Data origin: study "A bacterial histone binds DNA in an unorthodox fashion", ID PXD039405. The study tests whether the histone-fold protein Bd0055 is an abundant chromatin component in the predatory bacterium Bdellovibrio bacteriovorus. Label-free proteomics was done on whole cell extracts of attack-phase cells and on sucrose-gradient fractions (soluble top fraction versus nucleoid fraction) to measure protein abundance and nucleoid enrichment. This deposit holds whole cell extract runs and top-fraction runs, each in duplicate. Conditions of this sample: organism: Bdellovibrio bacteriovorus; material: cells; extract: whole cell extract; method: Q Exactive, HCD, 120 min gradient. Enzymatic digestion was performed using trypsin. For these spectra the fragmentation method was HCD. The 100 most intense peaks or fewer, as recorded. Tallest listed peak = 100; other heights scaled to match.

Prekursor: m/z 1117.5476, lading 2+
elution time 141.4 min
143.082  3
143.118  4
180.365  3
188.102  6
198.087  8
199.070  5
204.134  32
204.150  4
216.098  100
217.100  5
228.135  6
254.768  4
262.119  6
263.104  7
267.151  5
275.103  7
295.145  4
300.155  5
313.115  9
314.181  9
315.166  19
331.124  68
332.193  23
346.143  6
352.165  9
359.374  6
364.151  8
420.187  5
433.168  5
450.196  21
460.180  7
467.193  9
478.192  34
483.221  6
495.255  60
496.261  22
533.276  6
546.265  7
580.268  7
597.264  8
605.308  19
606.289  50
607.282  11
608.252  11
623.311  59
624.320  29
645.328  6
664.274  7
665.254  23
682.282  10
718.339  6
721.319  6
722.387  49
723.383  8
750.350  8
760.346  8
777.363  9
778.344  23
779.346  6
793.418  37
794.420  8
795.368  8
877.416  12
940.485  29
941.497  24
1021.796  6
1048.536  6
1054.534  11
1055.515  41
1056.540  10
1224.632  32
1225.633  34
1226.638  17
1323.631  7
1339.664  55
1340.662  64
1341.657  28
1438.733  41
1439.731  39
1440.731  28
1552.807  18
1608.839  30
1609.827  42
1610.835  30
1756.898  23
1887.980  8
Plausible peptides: {"NTDFFGLVDGLN(deam)FAVQYQGK": "medium, 65%", "NTDFFGLVDGLNFAVQYQGK as its M+1 isotope": "very low, 30%"}
The 1 Da shift has two readings: isotope or deamidation.
Source protein: Outer membrane porin C (ompC, Q8XE41)
Location: 154-173
Protein's organism: Escherichia coli
Interpreted peaks under the best match:
b2	216.098
b3	331.124
y12	1340.662
y4	495.255
y5	623.311
y5-NH3	606.289
y6	722.387
y15	1609.827
y9	1055.515
y7	793.418
b4	478.192
y11	1225.633
y2	204.134
y15 M+1	1610.835
y5 M+1	624.320
y8	940.485
y12 M+1	1341.657
y8 M+1	941.497
y16	1756.898
y3	332.193
b7-NH3	778.344
b6-NH3	665.254
y4 M+1	496.261
a4	450.196
y3-NH3	315.166
y14	1552.807
y11 M+1	1226.638
b8-NH3	877.416
b6	682.282
b7-H2O	777.363
y3-H2O	314.181
internal DFFG	467.193
b3-H2O	313.115
internal FFG	352.165
b7	795.368
y6 M+1	723.383
y7 M+1	794.420
b2-H2O	198.087
internal TDF	364.151
y12-NH3	1323.631
b4-H2O	460.180
internal DF	263.104
b6-H2O	664.274
b7-NH3 M+1	779.346
a2	188.102
internal VQ	228.135
b2-NH3	199.070
internal FF-CO	267.151
internal QYQ	420.187
b2 M+1	217.100
internal FF	295.145